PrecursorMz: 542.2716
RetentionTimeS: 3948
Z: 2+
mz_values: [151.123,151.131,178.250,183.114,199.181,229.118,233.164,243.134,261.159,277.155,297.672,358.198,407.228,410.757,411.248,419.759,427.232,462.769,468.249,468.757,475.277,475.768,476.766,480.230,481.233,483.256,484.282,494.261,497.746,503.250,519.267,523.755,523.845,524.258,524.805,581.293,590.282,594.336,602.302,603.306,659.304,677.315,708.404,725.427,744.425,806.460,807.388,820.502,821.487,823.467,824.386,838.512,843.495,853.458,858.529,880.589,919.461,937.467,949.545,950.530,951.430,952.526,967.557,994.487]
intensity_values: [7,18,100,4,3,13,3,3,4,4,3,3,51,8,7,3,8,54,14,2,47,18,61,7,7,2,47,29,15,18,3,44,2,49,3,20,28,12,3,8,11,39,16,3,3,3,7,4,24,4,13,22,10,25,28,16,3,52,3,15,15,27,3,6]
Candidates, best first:
1. YLPESSFIGA [confident, 99%]
PTMs: none
Chemical formula: C51H74N10O16
Precursor error: +0.2 ppm
Intensity explained: 26%
Bond coverage: 7 of 9
Neutral mass: 1082.529 Da
Fragment matches:
y4: 407.228
y5: 494.261
y6: 581.293
y8: 807.388
b2: 277.155
b4: 503.250
b5: 590.282
b6: 677.315
b7: 824.386
b8: 937.467
b9: 994.487
b6-H2O: 659.304
b8-H2O: 919.461
Likely co-fragmented peptide: QLVRDLLEV, charge 2, m/z 542.82; its peaks: b6 725.427, y6 744.425, b7 838.512, y7 843.495, b8 967.557

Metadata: The sample comes from Homo sapiens. Experimental condition: strain: JY cell line. Digestion protocol: none (no protease). Peptides were fragmented with CID.